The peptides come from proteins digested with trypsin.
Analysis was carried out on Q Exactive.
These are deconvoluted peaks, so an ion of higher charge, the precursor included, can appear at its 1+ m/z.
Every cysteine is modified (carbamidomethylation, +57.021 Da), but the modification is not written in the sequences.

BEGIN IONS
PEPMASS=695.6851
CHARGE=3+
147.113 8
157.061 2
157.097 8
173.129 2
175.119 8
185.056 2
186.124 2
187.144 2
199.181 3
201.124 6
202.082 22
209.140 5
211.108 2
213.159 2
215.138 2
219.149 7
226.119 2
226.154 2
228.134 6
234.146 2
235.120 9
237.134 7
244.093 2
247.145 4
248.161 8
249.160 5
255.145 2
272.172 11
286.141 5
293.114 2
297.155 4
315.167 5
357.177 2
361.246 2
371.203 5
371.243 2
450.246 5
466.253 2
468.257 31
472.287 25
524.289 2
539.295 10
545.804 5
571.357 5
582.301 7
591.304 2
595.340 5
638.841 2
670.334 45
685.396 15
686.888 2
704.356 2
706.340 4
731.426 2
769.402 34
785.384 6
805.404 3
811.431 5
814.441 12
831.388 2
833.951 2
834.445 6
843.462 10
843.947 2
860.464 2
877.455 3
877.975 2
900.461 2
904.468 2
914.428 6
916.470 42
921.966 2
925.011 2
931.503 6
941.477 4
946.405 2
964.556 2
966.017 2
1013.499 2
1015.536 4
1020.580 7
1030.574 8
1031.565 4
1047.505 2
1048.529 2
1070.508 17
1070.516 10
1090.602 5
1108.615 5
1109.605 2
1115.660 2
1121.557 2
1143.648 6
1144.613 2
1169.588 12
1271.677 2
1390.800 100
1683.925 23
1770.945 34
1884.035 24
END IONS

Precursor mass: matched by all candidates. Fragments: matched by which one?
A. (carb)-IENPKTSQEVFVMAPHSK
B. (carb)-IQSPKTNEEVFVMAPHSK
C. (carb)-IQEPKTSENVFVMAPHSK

(carb)-IENPKTSQEVFVMAPHSK, candidate A.

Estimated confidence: probable
Matched peaks: 670.334 (y6); 916.470 (y8); 769.402 (y7); 468.257 (y4); 1070.508 (b9); 1169.588 (b10); 539.295 (y5); 147.113 (y1); 157.097 (b1); 450.246 (y4-H2O); 371.203 (y3); 286.141 (b2); 941.477 (b8); 1015.536 (y9); 357.177 (internal QEV); 226.119 (y4-NH3++); 234.146 (y2); 900.461 (y16++)